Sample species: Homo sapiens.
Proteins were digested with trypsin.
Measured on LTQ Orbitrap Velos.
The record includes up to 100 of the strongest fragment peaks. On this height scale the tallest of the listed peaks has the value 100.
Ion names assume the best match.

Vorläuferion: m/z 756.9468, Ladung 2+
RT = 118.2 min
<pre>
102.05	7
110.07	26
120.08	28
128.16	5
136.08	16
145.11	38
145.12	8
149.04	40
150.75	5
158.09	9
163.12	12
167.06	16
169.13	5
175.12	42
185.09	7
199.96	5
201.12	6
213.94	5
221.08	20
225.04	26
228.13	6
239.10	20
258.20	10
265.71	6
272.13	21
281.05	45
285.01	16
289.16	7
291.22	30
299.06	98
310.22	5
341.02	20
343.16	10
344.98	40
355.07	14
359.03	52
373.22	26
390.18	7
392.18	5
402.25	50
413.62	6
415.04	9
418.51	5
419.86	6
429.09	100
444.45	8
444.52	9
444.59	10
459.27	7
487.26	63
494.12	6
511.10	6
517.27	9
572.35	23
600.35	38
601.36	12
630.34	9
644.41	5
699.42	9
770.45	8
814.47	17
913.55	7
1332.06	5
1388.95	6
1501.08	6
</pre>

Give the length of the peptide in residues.
12 residues long.

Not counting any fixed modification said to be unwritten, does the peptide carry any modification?
Yes. Mods: an iTRAQ 4-plex tag on the N-terminus.

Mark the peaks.
  175.12 y1 +R
  402.25 y3 +IN
  517.27 y4 +D
  814.47 y7 +AIL
  913.55 y8 +V
  258.20 b1 +[+144.1021]-L
  373.22 b2 +D
  487.26 b3 +N
  600.35 b4 +L
  699.42 b5 +V
  770.45 b6 +A
  158.09 y1-NH3
  272.13 y2-NH3
  459.27 a3
  572.35 a4
  343.16 int. DNL
  145.11 whole tag

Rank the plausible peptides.
[+144.1021]-LDNLVAILDINR
Estimated probability: 0.99

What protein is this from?
Transketolase (TKT, P29401), residues 175 to 186.

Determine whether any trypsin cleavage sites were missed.
It has none.

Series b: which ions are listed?
b1, b2, b3, b4, b5 and b6.